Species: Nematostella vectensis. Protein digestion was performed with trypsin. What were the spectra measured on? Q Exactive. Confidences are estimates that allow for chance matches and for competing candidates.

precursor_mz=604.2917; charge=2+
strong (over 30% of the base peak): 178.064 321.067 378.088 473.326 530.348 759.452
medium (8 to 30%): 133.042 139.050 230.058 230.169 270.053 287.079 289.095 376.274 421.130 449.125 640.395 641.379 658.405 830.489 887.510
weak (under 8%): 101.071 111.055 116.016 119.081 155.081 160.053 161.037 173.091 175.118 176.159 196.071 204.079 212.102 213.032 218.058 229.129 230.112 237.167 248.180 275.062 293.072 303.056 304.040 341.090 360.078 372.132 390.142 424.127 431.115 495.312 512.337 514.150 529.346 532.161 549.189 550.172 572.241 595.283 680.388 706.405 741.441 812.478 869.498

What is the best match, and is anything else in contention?
C[Carbamidomethyl]C[Carbamidomethyl]GATQGPK[TMT6plex]
Match confidence: 99%
Not ruled out: none close

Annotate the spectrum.
y1+	376.274
y2+	473.326
y3+	530.348
y4+	658.405
y5+	759.452
y6+	830.489
y7+	887.510
b2+	321.067
b3+	378.088
b4+	449.125
b5+	550.172
y3-H2O+	512.337
y4-H2O+	640.395
y4-NH3+	641.379
y5-H2O+	741.441
y6-H2O+	812.478
y7-H2O+	869.498
b2-H2O+	303.056
b3-H2O+	360.078
b4-H2O+	431.115
b5-H2O+	532.161
a1+	133.042
a2+	293.072
a4+	421.130
p-H2O++	595.283
int(GP)	155.081
int(AT)	173.091
int(TQ-H2O)	212.102
int(C[Carbamidomethyl]G)	218.058
int(TQ)	230.112
int(C[Carbamidomethyl]GA)	289.095
int(C[Carbamidomethyl]GAT)	390.142
immonium Q	101.071
tag ion	230.169